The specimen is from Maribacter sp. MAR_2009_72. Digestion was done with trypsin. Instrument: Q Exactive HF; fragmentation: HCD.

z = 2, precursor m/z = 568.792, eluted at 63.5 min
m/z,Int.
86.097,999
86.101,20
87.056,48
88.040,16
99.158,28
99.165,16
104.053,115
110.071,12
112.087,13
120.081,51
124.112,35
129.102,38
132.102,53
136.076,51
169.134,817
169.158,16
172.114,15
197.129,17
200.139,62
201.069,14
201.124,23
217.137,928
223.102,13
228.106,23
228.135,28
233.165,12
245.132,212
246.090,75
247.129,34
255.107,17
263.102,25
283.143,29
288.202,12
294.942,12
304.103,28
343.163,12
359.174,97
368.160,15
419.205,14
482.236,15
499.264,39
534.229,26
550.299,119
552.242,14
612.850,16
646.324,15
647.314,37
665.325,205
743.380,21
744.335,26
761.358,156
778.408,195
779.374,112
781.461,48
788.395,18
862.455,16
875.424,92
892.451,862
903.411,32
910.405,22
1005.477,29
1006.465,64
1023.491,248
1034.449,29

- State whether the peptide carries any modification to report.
  None to report.

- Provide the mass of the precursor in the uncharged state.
  Taking the proton mass 1.00728 off the m/z and then multiplying by 2 gives 1135.569 Da.

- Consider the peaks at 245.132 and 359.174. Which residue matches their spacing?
  The two peaks differ by 114.042; this matches asparagine (N), residue mass 114.043.

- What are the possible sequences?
  IMNLDRFDI 0.99

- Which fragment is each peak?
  {"y1": 132.102, "y2": 247.129, "y4": 550.299, "y5": 665.325, "y6": 778.408, "y7": 892.451, "y8": 1023.491, "b2": 245.132, "b3": 359.174, "b6": 743.380, "b8": 1005.477, "y5-H2O": 647.314, "y7-NH3": 875.424, "y8-NH3": 1006.465, "a2": 217.137, "int. NL-CO": 200.139, "int. NL": 228.135, "int. MN": 246.090, "int. FD": 263.102, "int. NLD": 343.163, "int. DRF": 419.205, "int. NLDR": 499.264, "int. DRFD": 534.229, "immonium L/I": 86.097, "immonium N": 87.056, "immonium D": 88.040, "immonium M": 104.053, "immonium R-NH3": 112.087, "immonium F": 120.081}

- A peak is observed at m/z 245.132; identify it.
  Peak m/z 245.132 -> b2: the first 2 residues (IM), charge 1+.